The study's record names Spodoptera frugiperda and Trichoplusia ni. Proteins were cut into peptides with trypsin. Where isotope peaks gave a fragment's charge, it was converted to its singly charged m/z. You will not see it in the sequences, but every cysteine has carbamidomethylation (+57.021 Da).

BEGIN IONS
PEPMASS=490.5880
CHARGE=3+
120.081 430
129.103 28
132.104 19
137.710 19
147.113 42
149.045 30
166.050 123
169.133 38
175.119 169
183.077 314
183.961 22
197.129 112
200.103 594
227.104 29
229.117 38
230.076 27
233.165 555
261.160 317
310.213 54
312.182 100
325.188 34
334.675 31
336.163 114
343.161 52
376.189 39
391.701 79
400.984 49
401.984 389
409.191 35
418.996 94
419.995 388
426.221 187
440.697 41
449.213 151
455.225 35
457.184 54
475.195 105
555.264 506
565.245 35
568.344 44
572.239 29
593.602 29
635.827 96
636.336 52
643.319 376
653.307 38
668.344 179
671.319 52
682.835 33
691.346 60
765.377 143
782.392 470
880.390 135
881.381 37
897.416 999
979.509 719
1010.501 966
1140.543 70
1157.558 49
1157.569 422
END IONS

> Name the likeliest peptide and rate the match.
{"AQLFLDNLENHR": 0.99}

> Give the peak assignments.
y1 175.119
y2 312.182
y3 426.221
y4 555.264
y5 668.344
y5++ 334.675
y6 782.392
y6++ 391.701
y7 897.416
y7++ 449.213
y8 1010.501
y9 1157.569
y10++ 635.827
b2 200.103
y3-NH3 409.191
y7-NH3 880.390
y7-NH3++ 440.697
y9-NH3 1140.543
y11-NH3++ 691.346
b2-NH3 183.077
int. LD 229.117
int. DN 230.076
int. LF-CO 233.165
int. LF 261.160
int. LDN 343.161
int. FLD 376.189
imm(F) 120.081

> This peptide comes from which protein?
Alkyl transferase (LOC113507305, A0A7E5X0I3, Trichoplusia ni), residues 279 to 290.

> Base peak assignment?
For m/z 897.416, the assignment is y7: the last 7 residues (DNLENHR), charge 1+.